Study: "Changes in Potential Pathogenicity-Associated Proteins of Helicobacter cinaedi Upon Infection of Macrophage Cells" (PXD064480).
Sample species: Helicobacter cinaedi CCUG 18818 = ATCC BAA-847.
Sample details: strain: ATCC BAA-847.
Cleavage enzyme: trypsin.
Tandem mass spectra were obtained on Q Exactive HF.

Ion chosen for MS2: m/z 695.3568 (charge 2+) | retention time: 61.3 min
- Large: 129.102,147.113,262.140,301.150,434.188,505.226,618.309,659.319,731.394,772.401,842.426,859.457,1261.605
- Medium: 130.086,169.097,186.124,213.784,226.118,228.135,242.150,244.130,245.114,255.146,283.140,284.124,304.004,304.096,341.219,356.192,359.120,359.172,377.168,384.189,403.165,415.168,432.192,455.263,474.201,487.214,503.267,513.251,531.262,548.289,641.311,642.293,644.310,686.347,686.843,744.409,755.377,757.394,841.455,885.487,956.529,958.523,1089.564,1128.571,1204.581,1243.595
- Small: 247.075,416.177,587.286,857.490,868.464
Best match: KGDMVQIIAGDDK
Reliability: near certain
Modified residues: none; Intensity explained: 92%; Bond coverage: 12 of 12; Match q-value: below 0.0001; Stretches of unproven order: none
Peak assignments: 129.10 (y1-H2O); 130.09 (y1-NH3); 147.11 (y1); 169.10 (b2-NH3); 186.12 (b2); 228.14 (internal-VQ); 242.15 (internal-QI); 244.13 (y2-H2O); 245.11 (y2-NH3); 247.08 (internal-DM); 262.14 (y2); 283.14 (b3-H2O); 284.12 (b3-NH3); 301.15 (b3); 304.10 (internal-GDM); 341.22 (internal-VQI); 359.12 (internal-AGDD); 359.17 (internal-MVQ); 377.17 (y3); 403.17 (internal-GDMV); 415.17 (b4-NH3); 416.18 (y4-H2O); 432.19 (b4); 434.19 (y4); 474.20 (internal-DMVQ); 487.21 (y5-H2O); 503.27 (a5); 505.23 (y5); 513.25 (b5-H2O); 531.26 (b5); 618.31 (y6); 641.31 (b6-H2O); 642.29 (b6-NH3); 659.32 (b6); 686.35 (parent-H2O++); 686.84 (parent-NH3++); 731.39 (y7); 744.41 (a7); 755.38 (b7-NH3); 772.40 (b7); 842.43 (y8-NH3); 857.49 (a8); 859.46 (y8); 868.46 (b8-NH3); 885.49 (b8); 956.53 (b9); 958.52 (y9); 1089.56 (y10); 1128.57 (b11); 1204.58 (y11); 1243.60 (b12); 1261.61 (y12)